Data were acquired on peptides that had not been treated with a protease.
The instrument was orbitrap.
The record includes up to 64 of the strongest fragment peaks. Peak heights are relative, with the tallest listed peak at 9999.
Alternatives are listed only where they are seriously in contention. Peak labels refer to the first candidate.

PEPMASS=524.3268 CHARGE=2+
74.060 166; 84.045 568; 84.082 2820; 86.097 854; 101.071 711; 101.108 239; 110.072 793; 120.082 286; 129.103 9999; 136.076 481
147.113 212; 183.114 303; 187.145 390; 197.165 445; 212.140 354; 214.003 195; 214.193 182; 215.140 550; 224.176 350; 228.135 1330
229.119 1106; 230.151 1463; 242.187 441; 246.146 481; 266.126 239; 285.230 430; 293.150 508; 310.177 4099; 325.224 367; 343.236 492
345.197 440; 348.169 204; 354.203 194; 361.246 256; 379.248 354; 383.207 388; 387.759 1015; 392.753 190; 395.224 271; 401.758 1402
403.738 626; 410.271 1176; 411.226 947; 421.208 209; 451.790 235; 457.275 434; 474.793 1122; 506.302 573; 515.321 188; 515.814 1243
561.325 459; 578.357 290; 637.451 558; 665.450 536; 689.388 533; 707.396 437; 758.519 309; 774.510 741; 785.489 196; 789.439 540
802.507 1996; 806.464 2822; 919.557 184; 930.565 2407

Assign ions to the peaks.
246.146  y2 +QV
383.207  y3 +H
806.464  y7
403.738  y7++
919.557  y8 +L
242.187  b2 +KL
665.450  b6
802.507  b7 +H
401.758  b7++
930.565  b8 +Q
228.135  y2-H2O
229.119  y2-NH3
789.439  y7-NH3
395.224  y7-NH3++
224.176  b2-H2O
785.489  b7-NH3
392.753  b7-H2O++
457.275  b8-NH3++
101.108  a1
214.193  a2
637.451  a6
774.510  a7
515.321  prec-H2O++
515.814  prec-NH3++
561.325  int(PRGIH)
689.388  int(PRGIHQ)
84.045  Q-NH3 immonium
84.082  K-NH3 immonium
86.097  L/I immonium
101.071  Q immonium
110.072  H immonium

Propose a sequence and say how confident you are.
KLPRGIHQV (0.99)

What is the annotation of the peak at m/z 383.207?
Ion: y3. m/z: 383.207. Corresponds to the last 3 residues (HQV), charge 1+.

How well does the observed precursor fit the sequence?
Expected m/z 524.3247; deviation +4.0 ppm.

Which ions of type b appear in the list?
b2, b6, b7 and b8.

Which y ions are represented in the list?
y2, y3, y7 and y8.